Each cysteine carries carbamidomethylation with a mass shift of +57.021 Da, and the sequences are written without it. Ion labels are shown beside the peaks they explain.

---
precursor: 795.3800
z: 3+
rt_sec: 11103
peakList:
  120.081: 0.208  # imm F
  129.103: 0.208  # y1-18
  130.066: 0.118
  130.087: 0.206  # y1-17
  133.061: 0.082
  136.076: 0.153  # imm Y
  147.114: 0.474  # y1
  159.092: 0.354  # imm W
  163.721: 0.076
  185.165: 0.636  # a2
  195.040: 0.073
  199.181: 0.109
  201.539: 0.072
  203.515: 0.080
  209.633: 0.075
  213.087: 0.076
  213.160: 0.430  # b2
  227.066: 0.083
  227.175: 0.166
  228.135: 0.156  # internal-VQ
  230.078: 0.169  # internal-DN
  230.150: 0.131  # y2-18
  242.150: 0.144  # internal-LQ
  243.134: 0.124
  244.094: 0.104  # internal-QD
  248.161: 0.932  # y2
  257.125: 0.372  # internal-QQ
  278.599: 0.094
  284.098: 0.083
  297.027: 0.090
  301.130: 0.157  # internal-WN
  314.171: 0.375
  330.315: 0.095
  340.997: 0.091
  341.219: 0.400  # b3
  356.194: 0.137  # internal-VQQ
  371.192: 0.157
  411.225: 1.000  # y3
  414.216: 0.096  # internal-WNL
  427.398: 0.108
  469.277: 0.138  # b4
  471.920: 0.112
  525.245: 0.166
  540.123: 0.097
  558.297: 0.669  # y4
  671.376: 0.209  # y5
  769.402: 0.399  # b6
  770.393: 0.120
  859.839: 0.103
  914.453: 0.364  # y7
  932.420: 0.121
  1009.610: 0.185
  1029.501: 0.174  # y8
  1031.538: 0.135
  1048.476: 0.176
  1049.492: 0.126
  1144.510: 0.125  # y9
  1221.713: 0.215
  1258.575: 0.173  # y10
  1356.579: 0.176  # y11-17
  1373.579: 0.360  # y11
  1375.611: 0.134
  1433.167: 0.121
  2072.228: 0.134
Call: IVQQWNLQDNDDDQLFYTK selected as M+1
P(correct): 0.90
PTMs: none | Bond coverage: 14 of 18 | From protein: Procollagen-lysine,2-oxoglutarate 5-dioxygenase 2 (PLOD2, O00469) | Position in protein: 179-197 | Protein's organism: Homo sapiens

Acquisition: Origin (species): Homo sapiens. Experimental condition: strain: HEK293T; material: cells; method: Q Exactive, data-dependent MS/MS. enzyme=trypsin. These are HCD spectra.